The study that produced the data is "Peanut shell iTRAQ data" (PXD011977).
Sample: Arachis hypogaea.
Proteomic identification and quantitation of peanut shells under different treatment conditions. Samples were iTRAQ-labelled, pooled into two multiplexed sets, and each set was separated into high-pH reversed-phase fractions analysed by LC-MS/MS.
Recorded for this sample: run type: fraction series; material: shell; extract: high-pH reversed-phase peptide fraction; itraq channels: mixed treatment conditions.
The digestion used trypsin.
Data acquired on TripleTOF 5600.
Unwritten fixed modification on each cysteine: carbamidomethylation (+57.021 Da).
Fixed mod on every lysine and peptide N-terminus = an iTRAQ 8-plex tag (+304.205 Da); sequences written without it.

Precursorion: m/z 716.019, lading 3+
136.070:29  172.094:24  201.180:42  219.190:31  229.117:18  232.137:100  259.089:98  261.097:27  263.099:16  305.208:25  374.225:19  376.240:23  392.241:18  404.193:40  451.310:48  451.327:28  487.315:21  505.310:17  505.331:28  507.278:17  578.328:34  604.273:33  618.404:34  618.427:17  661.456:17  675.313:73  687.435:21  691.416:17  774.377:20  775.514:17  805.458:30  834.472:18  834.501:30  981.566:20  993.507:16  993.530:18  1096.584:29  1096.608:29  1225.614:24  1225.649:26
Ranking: {"SLLSEFDEFVAAEGN[Deamidated]GR": "98%"}
Modifications: deamidation on N15
Theoretical neutral mass: 2145.0533 Da
Bonds covered: 12 of 16
Precursor neutral mass: 2145.035 Da
Order not shown by the fragments: S4-E5, A12-E13, G14-N15, G16-R17
Peak annotations:
  232.137 y2+
  392.241 b1+
  404.193 y4+
  487.315 b2-H2O+
  505.331 b2+
  604.273 y6+
  618.404 b3+
  675.313 y7+
  687.435 b4-H2O+
  774.377 y8+
  834.501 b5+
  981.566 b6+
  1096.584 b7+
  1225.614 b8+